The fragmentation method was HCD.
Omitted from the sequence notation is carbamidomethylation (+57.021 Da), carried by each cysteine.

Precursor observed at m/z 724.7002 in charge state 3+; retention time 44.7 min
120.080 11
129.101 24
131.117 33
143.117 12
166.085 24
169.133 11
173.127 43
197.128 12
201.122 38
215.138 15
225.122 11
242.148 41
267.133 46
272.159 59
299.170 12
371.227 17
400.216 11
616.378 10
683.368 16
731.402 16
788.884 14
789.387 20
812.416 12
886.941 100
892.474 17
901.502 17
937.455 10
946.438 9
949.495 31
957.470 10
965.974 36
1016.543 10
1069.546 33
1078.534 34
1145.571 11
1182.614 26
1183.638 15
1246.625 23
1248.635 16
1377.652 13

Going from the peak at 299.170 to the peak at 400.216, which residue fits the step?
The spacing comes out at 101.046. That corresponds to threonine (T), residue mass 101.048.

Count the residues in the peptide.
Residues: 20.

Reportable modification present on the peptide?
Modifications to report: none.

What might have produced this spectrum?
LQGTPVAQMTEDAVDAERLK
Confidence in the match: high
Competing matches: none in contention

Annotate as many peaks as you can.
y5 616.378
y6 731.402
y8 901.502
y9 1016.543
y10 1145.571
y11 1246.625
y12 1377.652
y14^2+ 788.884
y16^2+ 886.941
y17^2+ 937.455
y18^2+ 965.974
b2 242.148
b3 299.170
b4 400.216
y1-H2O 129.101
y18-NH3^2+ 957.470
b2-NH3 225.122
y14^2+ isotope 789.387

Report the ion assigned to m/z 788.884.
You are looking at y14^2+ at m/z 788.884, which corresponds to the last 14 residues (AQMTEDAVDAERLK), charge 2+.

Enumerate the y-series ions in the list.
y5, y6, y8, y9, y10, y11, y12, y14, y16, y17 and y18.

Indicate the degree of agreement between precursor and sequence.
Calculated m/z 724.7037 implies an error of -4.8 ppm.